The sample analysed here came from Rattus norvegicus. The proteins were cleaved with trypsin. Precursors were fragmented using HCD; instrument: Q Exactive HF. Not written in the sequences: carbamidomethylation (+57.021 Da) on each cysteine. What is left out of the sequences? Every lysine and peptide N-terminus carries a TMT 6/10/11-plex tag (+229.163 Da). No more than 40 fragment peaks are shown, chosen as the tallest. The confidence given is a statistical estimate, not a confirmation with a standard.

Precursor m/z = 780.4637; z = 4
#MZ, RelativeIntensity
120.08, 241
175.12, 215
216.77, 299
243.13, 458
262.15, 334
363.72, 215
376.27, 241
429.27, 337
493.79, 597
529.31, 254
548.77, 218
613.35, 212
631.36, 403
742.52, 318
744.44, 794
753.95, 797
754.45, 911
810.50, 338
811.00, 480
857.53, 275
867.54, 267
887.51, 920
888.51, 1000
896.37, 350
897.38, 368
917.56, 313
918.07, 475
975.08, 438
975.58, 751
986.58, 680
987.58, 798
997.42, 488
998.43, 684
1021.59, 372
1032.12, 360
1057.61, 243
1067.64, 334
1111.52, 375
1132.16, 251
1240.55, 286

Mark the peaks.
175.12 y1 +R, 742.52 y4 +KPL, 753.95 y11++, 810.50 y12++ +L, 917.56 y14++ +TI, 975.08 y15++ +D, 631.36 b5, 744.44 b6 +L, 857.53 b7 +L, 986.58 b8 +E, 1057.61 b9 +A, 613.35 b5-H2O, 754.45 y11++ M+1, 811.00 y12++ M+1, 918.07 y14++ M+1, 975.58 y15++ M+1, 987.58 b8 M+1

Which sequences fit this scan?
ASGVSLLEALDTILPPTRPTDKPLR
Chance of being right: 99%